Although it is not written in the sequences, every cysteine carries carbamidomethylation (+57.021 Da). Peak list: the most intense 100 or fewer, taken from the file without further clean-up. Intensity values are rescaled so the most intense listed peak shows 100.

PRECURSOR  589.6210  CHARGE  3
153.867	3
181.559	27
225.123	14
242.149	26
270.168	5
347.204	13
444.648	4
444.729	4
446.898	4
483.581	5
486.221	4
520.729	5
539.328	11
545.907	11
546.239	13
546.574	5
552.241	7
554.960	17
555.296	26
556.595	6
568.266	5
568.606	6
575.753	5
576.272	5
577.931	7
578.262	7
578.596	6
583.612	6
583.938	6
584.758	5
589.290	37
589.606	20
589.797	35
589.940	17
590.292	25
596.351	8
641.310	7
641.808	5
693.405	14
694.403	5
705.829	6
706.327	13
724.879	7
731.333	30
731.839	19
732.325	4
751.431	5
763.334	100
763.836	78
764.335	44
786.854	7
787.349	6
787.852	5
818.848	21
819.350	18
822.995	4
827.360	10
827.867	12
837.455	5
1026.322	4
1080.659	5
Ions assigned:
270.168 y5²⁺
347.204 y7²⁺
539.328 y5
583.612 precursor-H2O³⁺
583.938 precursor-NH3³⁺
596.351 y6
693.405 y7
694.403 y7 iso1
837.455 y9
Ranked matches:
  SDSKPTPGCSGPGPAPVR (60%)
Precursor neutral mass: 1765.841 Da

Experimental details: Species: Mus musculus. The sample: strain: immortalized bone-marrow-derived macrophages (iBMDM); material: cells; genotype: AOAH knockout; treatment: Pam3CSK4 priming then transfected Kdo2-lipid A (double stimulation); time: 6 h priming then 24 h transfection. The proteins were cleaved with trypsin. Which instrument and fragmentation? LTQ Orbitrap Elite and HCD.